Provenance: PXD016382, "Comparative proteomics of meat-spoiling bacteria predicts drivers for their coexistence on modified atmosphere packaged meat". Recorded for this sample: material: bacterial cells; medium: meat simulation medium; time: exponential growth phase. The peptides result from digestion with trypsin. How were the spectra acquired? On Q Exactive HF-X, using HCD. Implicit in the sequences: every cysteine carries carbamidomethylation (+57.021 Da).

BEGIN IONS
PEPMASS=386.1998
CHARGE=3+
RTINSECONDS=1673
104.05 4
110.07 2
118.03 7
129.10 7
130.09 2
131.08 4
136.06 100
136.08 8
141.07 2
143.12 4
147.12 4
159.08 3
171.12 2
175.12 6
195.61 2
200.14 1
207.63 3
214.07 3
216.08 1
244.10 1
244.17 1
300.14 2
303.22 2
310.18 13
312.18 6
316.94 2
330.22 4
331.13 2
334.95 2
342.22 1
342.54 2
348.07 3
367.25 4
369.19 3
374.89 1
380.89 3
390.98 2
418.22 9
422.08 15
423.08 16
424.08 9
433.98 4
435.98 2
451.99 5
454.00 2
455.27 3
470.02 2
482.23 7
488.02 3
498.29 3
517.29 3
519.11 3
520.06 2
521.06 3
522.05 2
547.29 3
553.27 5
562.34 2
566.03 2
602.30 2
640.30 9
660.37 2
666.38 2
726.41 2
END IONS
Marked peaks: 147.12 (y1) | 310.18 (y2) | 482.23 (y4) | 553.27 (y5) | 640.30 (y6) | 200.14 (b2) | 418.22 (b4) | 517.29 (b5) | 129.10 (y1-H2O) | 130.09 (y1-NH3) | 104.05 (Imm-M) | 136.08 (Imm-Y)
Putative peptide: KASMVSAGDYK, firm, 99%
Modifications: none
Elemental formula: C49H81N13O17S
Calculated mass: 1155.5594 Da
Matched intensity: 21%
Backbone bonds with an ion: 7 of 10
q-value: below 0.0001
Organism: Carnobacterium divergens